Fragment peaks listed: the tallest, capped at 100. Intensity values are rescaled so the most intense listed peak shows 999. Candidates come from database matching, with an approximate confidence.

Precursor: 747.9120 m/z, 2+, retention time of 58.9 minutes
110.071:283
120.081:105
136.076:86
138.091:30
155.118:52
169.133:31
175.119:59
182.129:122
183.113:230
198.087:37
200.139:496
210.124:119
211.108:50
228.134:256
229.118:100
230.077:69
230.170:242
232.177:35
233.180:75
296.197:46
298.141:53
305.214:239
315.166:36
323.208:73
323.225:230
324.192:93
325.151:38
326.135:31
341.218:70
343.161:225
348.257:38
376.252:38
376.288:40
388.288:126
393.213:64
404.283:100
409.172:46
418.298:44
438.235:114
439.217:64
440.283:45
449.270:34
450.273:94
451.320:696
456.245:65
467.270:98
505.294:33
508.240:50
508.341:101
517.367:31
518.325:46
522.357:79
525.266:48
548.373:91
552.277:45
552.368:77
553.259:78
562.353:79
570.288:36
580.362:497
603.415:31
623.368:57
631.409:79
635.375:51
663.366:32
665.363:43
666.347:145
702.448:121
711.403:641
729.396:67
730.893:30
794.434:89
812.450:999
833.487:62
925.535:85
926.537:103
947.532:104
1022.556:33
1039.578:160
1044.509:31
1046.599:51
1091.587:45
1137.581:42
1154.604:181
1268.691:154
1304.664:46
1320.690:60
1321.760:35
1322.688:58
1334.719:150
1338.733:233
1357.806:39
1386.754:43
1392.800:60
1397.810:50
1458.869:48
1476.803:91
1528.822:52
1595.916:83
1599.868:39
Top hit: QVLDNLTMEK[TMTpro]
Reliability: 0.99
Calculated monoisotopic mass: 1493.8084 Da
Error: +0.7 ppm
From protein: Keratin, type I cytoskeletal 9 (KRT9, P35527)
Location: 262-271
Organism: Homo sapiens
What each peak is: 812.450 is y4, 451.320 is y1, 711.403 is y3, 580.362 is y2, 200.139 is a2, 228.134 is b2, 305.214 is cleaved tag, 343.161 is int(LDN), 1154.604 is y7, 1039.578 is y6, 666.347 is b6-NH3, 210.124 is b2-H2O, 438.235 is b4-H2O, 229.118 is int(LD), 324.192 is b3-NH3, 794.434 is y4-H2O, 925.535 is y5, 562.353 is y2-H2O, 553.259 is b5-NH3, 323.208 is b3-H2O, 341.218 is b3, 230.077 is int(DN), 456.245 is b4, 439.217 is b4-NH3, 211.108 is b2-NH3, 552.277 is b5-H2O, 665.363 is b6-H2O, 1137.581 is y7-NH3, 570.288 is b5, 1022.556 is y6-NH3, 1044.509 is b9

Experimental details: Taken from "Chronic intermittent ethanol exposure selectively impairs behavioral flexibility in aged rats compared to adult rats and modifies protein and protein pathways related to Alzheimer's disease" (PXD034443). Species sampled: Rattus norvegicus. Sample details: material: hippocampus; time: young adult (8 weeks old at start); tmt mix: ethanol gavage and water gavage rats; fraction: 18. Digest: trypsin. Instrument: Q Exactive HF.